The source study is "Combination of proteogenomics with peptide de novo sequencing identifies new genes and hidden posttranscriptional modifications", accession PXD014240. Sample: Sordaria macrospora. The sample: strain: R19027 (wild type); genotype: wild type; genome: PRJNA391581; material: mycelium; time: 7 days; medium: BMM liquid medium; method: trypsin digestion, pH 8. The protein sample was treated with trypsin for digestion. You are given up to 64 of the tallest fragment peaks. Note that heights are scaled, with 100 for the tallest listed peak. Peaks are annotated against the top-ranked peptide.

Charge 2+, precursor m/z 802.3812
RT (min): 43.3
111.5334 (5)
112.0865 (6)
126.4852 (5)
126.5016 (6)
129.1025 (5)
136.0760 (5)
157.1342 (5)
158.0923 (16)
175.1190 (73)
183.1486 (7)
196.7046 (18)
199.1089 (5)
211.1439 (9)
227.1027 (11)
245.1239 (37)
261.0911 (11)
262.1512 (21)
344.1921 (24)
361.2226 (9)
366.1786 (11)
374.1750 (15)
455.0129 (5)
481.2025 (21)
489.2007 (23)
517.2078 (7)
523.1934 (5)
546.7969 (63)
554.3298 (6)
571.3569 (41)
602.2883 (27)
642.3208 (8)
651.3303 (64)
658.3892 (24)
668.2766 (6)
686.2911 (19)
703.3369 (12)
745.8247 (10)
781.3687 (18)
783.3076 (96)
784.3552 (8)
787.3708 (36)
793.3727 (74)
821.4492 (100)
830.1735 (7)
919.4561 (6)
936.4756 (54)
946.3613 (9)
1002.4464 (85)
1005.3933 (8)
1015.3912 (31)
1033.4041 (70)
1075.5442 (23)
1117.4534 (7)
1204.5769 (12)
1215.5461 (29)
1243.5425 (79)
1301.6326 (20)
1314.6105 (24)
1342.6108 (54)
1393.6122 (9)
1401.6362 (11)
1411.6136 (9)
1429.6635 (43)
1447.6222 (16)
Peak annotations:
y1 +R: 175.12
y2 +S: 262.15
y3 +V: 361.22
y5 +PI: 571.36
y6 +S: 658.39
y7 +Y: 821.45
y8 +D: 936.48
y9++ +R: 546.80
b6: 668.28
b7 +D: 783.31
b8 +Y: 946.36
b9 +S: 1033.40
b9++: 517.21
b11 +PI: 1243.54
b12 +V: 1342.61
b13 +S: 1429.66
y1-NH3: 158.09
y2-NH3: 245.12
y3-NH3: 344.19
y5-NH3: 554.33
y8-NH3: 919.46
y9-NH3: 1075.54
y10-NH3: 1204.58
y11-NH3: 1301.63
y11-NH3++: 651.33
b9-H2O: 1015.39
b13-H2O: 1411.61
a11: 1215.55
a12: 1314.61
parent-H2O++: 793.37
int PI-CO: 183.15
int PE-CO: 199.11
int PI: 211.14
int PE: 227.10
imm(R-NH3): 112.09
imm(Y): 136.08
Top candidate: C[Pyro-carbamidomethyl]AAPERDYSPIVSR, leaning, 70%; else something else, doubtful, 30%